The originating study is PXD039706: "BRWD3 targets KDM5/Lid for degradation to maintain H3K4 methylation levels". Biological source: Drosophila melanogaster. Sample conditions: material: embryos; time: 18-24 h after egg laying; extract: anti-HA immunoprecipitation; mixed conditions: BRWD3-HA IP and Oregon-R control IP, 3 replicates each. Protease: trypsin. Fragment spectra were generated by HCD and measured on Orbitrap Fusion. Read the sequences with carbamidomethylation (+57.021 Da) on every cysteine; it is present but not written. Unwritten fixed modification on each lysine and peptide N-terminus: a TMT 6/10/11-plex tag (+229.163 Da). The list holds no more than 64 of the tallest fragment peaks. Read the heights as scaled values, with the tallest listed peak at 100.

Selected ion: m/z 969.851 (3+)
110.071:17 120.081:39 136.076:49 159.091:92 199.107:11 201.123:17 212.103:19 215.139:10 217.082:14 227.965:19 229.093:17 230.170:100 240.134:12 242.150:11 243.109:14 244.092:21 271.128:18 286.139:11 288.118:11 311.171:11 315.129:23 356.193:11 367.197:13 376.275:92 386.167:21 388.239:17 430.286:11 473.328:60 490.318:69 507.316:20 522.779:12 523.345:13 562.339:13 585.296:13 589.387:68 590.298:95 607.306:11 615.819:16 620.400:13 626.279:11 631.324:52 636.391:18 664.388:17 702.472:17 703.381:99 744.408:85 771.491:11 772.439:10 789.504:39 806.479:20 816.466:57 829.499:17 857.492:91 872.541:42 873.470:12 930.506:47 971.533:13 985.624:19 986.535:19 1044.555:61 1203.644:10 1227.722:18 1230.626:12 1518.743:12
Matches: {"SASDILNNWATDVNQLM[Oxidation]SLVNK": "99%"}
PTMs: oxidation on M17
Share of listed intensity explained: 59%
Backbone bonds with an ion: 12 of 21
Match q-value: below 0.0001
From protein: GH11341p (Rpn5, Q9V3Z4)
Order not shown by the fragments: S1-A2, S3-D4, A10-M17
Fragment matches: {"imm W": 159.09, "int SL": 201.12, "int TD": 217.08, "int NN": 229.09, "intact tag": 230.17, "int QL": 242.15, "int NQ": 243.11, "int ATD": 288.12, "int NQL": 356.19, "y1": 376.28, "b2": 388.24, "y2": 490.32, "y3": 589.39, "b4": 590.30, "y4": 702.47, "b5": 703.38, "y11-H2O 2+": 744.41, "y5-H2O": 771.49, "y5": 789.50, "b6": 816.47, "y6-CH4SO": 872.54, "b7": 930.51, "y7-CH4SO": 985.62, "b8": 1044.56, "y9-CH4SO": 1227.72, "b9": 1230.63}